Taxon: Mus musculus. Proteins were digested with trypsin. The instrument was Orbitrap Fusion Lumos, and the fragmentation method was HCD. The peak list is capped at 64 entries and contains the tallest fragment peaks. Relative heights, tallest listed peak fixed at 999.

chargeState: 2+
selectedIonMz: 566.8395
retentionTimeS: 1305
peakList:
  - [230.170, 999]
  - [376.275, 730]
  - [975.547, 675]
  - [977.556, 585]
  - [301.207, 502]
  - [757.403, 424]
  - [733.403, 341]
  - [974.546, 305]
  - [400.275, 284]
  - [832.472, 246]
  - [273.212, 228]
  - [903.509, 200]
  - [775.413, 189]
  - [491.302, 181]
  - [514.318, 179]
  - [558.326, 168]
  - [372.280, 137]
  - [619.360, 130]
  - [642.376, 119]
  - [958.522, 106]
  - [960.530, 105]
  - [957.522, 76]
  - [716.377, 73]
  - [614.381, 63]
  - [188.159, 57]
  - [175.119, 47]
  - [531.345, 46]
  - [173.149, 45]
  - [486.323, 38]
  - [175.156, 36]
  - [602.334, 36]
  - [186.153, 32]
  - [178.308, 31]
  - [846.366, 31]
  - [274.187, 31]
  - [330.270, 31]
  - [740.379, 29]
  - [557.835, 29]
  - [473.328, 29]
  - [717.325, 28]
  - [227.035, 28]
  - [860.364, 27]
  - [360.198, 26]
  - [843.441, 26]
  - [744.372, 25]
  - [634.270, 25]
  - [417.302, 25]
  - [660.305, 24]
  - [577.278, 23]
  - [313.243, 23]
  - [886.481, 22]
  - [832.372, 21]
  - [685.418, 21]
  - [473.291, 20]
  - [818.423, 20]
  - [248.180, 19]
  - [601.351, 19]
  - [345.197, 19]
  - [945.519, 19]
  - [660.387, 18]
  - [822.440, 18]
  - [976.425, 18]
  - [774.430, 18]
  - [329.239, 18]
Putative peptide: [TMT6plex]-VAGGQDK[TMT6plex]
Posterior probability: 65%
Not ruled out: [TMT6plex]-VGAGQDK[TMT6plex] (confidence 10%)
Neutral mass: 1131.664 Da
Peaks accounted for under the best match:
m/z 376.28: y1
m/z 491.30: y2
m/z 619.36: y3
m/z 733.40: y5
m/z 329.24: b1
m/z 400.28: b2
m/z 514.32: b4
m/z 642.38: b5
m/z 757.40: b6
m/z 473.29: y2-18
m/z 601.35: y3-18
m/z 602.33: y3-17
m/z 716.38: y5-17
m/z 740.38: b6-17
m/z 372.28: a2
m/z 486.32: a4
m/z 614.38: a5
m/z 557.84: precursor-18^2+
m/z 558.33: precursor-17^2+
m/z 230.17: tag ion